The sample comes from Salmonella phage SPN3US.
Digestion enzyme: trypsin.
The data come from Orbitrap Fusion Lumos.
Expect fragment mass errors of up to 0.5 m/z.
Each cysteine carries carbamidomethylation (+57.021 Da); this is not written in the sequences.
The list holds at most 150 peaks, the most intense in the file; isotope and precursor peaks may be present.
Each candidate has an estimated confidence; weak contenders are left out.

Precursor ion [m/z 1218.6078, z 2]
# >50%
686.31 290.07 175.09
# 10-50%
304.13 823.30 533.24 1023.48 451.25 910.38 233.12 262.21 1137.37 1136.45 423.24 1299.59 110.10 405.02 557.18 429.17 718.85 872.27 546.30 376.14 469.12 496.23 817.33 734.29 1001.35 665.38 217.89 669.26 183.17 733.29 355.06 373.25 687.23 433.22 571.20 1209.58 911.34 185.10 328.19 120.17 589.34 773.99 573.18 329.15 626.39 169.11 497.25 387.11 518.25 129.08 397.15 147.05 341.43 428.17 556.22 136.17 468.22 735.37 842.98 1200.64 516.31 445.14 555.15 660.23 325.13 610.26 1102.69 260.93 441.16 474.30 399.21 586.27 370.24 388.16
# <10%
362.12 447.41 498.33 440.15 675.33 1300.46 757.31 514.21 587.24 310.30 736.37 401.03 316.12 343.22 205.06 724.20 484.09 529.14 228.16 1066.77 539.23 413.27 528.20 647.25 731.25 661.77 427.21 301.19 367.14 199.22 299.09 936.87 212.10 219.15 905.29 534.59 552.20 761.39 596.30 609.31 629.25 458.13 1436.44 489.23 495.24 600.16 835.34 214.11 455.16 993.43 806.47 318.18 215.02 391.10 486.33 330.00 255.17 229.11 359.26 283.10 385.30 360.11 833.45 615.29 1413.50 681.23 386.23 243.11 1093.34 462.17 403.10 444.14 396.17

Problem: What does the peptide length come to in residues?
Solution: Its length is 21 residues.

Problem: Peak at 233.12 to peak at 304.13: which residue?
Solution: Peak-to-peak difference 71.01; matches alanine (A), residue mass 71.04.

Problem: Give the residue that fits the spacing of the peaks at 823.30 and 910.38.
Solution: With a residue mass of 87.03, serine (S) matches the gap of 87.08.

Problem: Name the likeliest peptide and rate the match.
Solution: TMAFLTSTFHYLLSHPAIDDR, 99%

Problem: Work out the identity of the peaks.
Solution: 175.09 y1 +R; 290.07 y2 +D; 405.02 y3 +D; 518.25 y4 +I; 589.34 y5 +A; 686.31 y6 +P; 823.30 y7 +H; 910.38 y8 +S; 1023.48 y9 +L; 1299.59 y11 +YL; 718.85 y12^2 +H; 842.98 y14^2 +TF; 936.87 y16^2 +TS; 993.43 y17^2 +L; 1102.69 y19^2 +AF; 233.12 b2 +TM; 304.13 b3 +A; 451.25 b4 +F; 665.38 b6 +LT; 1413.50 b12; 387.11 y3-H2O; 571.20 y5-H2O; 669.26 y6-NH3; 806.47 y7-NH3; 433.22 b4-H2O; 546.30 b5-H2O; 647.25 b6-H2O; 734.29 b7-H2O; 835.34 b8-H2O; 205.06 a2; 1209.58 parent-H2O^2; 110.10 imm(H); 120.17 imm(F); 136.17 imm(Y); 687.23 y6 13C; 911.34 y8 13C

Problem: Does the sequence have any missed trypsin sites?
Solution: Zero.